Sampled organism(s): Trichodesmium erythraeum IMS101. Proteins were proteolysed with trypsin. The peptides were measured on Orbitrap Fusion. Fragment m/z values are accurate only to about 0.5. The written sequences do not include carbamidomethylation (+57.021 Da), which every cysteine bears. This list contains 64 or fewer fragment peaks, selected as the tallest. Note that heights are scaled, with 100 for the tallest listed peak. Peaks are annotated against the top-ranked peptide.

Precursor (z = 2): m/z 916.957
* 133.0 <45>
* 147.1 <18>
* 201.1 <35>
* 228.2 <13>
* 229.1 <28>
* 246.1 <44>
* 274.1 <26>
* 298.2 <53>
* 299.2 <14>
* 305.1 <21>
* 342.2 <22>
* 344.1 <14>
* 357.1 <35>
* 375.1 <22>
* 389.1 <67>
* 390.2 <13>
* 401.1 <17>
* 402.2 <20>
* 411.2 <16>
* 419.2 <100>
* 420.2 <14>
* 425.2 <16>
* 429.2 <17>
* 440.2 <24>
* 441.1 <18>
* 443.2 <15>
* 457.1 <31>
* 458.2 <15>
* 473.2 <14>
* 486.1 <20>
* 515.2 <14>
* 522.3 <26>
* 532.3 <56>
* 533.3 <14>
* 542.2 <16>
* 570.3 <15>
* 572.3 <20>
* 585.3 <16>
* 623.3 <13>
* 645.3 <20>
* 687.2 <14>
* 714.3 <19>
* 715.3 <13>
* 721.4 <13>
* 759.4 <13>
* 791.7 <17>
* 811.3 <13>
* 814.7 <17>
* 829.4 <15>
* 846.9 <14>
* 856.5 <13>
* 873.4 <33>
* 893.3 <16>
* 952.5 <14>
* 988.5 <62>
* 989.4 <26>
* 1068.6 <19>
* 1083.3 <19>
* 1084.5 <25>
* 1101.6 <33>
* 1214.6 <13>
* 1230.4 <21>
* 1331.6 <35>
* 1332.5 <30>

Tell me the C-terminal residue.
K (lysine).

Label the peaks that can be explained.
147.1	y1 +K
305.1	y3 +GT
419.2	y4 +N
532.3	y5 +I
645.3	y6 +I
759.4	y7 +N
873.4	y8 +N
988.5	y9 +D
1101.6	y10 +I
1331.6	y12 +TE
229.1	b2 +DL
389.1	b3 +C
402.2	y4-NH3
515.2	y5-NH3
856.5	y8-NH3
1084.5	y10-NH3
585.3	b5-H2O
714.3	b6-H2O
201.1	a2
390.2	b3 M+1
420.2	y4 M+1
533.3	y5 M+1
989.4	y9 M+1
1332.5	y12 M+1

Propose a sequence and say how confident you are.
DLCLTEIDNNIINGTK
How sure: 99%

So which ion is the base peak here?
What appears at m/z 419.2 is y4, namely the last 4 residues (NGTK), charge 1+.

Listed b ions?
b2 and b3.

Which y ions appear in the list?
y1, y3, y4, y5, y6, y7, y8, y9, y10 and y12.

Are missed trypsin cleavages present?
Missed sites: 0.